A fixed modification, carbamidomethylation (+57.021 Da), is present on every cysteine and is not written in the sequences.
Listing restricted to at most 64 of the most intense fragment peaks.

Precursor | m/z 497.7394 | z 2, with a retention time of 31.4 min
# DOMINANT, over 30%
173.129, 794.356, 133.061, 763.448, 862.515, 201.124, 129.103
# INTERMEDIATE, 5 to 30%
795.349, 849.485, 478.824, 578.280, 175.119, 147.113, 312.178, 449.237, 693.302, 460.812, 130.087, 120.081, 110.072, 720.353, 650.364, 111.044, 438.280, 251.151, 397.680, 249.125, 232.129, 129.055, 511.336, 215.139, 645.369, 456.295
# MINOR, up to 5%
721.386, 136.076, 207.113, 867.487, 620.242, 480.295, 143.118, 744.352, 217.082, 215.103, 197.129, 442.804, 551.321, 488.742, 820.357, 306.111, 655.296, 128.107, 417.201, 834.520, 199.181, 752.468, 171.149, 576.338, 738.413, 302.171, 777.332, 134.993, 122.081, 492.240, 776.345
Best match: TVTDEHHR - 99%
PTMs: none
Error: +1.4 ppm
Matched intensity: 43%
Cleavages seen: 6 of 7
Species: Homo sapiens
Precursor neutral mass: 993.464 Da
Stretches of unproven order: T1-V2
Matched peaks:
a2 173.129
y6 794.356
b2 201.124
y4 578.280
y1 175.119
y2 312.178
y3 449.237
y5 693.302
immonium H 110.072
y6^2 397.680
internal TD 217.082
b7 820.357
b4 417.201
b3 302.171
y6-NH3 777.332
y6-H2O 776.345

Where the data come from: This sample is of Homo sapiens origin. Fragmentation by HCD.